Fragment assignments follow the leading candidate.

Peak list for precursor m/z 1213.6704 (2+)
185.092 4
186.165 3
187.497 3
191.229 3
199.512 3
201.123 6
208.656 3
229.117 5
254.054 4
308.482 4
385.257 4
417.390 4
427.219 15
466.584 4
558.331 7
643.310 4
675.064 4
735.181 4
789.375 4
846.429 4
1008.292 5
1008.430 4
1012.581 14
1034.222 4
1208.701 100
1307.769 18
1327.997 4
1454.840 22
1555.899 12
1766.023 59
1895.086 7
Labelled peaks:
385.257: y3
1012.581: y10
1208.701: y12
1307.769: y13
1454.840: y14
1555.899: y15
1766.023: y17
643.310: b6-H2O
185.092: internal PS
201.123: internal SL
427.219: internal PSLE
558.331: internal PLTFV
Candidate sequences:
1. SFPSLEPLTFVPVPTSTVAAPLR, 90%
Mods: none; Backbone bonds with an ion: 7 of 22; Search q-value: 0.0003; Source protein: Large ribosomal subunit protein uL4m (YML6, P51998); Location: 48-70; Residues the ladder does not order: S1-E6, P7-L8, P12-V13, P14-A20, P21-R23

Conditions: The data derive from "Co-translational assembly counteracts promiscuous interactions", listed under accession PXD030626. The sample material stems from Saccharomyces cerevisiae. The sample: material: affinity pull-down eluate. The protein sample was treated with trypsin for digestion. Note that the instrument was Orbitrap Fusion Lumos. Processing: isotope clusters collapsed and converted to charge 1; other peaks left as measured.